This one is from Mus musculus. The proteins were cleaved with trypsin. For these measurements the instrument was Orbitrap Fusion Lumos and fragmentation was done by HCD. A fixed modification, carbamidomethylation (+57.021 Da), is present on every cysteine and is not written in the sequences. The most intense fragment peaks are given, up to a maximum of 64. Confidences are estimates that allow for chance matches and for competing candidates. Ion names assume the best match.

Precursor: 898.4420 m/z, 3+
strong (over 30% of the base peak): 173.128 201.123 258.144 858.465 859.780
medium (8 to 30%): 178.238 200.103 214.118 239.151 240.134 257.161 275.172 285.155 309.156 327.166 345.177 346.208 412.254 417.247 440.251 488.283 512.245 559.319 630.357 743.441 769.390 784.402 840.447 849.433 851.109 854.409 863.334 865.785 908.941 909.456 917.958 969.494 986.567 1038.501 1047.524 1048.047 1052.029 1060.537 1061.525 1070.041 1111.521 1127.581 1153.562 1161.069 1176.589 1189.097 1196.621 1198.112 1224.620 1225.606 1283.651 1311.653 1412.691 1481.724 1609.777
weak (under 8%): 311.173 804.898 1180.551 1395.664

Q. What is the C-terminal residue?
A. K = lysine.

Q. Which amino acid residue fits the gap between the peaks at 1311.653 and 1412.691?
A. Difference 101.038, in line with threonine (T) (residue mass 101.048).

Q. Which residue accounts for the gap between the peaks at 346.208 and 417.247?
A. They sit 71.039 apart, and that matches alanine (A) (residue mass 71.037).

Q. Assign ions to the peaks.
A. 275.172 = y2, 346.208 = y3, 417.247 = y4, 488.283 = y5, 559.319 = y6, 630.357 = y7, 743.441 = y8, 858.465 = y9, 986.567 = y10, 201.123 = b2, 258.144 = b3, 345.177 = b4, 840.447 = b8, 969.494 = b9, 1224.620 = b12, 1311.653 = b13, 1412.691 = b14, 257.161 = y2-H2O, 854.409 = y17-NH3++, 1198.112 = y24-H3PO4++, 240.134 = b3-H2O, 327.166 = b4-H2O, 440.251 = b5-H2O, 1395.664 = b14-NH3, 1481.724 = b15-H3PO4, 1609.777 = b16-H3PO4, 173.128 = a2, 1196.621 = a12, 1283.651 = a13, 865.785 = parent-H3PO4+++, 200.103 = AQ internal, 214.118 = AAA internal, 285.155 = AAAA internal, 512.245 = PERE internal

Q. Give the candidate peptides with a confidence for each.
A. SIGSLPEREPSASTS(+79.97)QKDLAAAAAQK
Confidence in the match: 0.85
Also possible: SIGSLPEREPSAST(+79.97)SQKDLAAAAAQK [0.10]
The peaks do not settle the modification site.

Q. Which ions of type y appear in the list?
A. y2, y3, y4, y5, y6, y7, y8, y9 and y10.

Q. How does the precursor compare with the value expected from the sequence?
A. That is an error of -1.0 ppm, since the calculated m/z is 898.4429.